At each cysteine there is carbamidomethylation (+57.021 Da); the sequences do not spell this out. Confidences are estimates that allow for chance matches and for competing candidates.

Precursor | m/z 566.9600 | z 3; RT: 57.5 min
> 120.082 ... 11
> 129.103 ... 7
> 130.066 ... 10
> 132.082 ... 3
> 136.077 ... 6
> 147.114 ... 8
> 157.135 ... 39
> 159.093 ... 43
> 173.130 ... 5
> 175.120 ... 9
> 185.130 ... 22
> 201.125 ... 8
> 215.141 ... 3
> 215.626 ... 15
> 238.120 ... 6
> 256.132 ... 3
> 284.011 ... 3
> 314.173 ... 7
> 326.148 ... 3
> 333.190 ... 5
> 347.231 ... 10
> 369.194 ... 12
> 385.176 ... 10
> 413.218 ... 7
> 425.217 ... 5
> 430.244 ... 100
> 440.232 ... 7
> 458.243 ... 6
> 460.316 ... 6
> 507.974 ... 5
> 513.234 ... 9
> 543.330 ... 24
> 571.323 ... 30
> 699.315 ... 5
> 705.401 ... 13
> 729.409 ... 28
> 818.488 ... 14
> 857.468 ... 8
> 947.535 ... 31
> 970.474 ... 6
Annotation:
Imm-W 159.093
a2 173.130
y1 175.120
b2 201.125
y4++ 215.626
int. APS-H2O 238.120
int. APS 256.132
y3 333.190
b3-H2O 369.194
int. PSAE 385.176
y4-NH3 413.218
y4 430.244
b4-H2O 440.232
b4 458.243
int. PSAEQ 513.234
y5 543.330
int. PSAEQW 699.315
y6 729.409
y7 857.468
b9 970.474
Peptide: LSWAPSAEQWLPGTR
ID confidence: strong
Elemental formula: C78H115N21O22; Calculated mass: 1697.8526 Da; Precursor error: +3.3 ppm; From protein: Tectonin beta-propeller repeat-containing protein 2 (TECPR2, O15040); Position in protein: 654-668; Species: Homo sapiens; Neutral mass: 1697.858 Da; Residues whose order the peaks leave open: L1-S2, W3-A4, P5-E8, G13-T14

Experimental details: Sample: Homo sapiens. Fragmentation mode: HCD.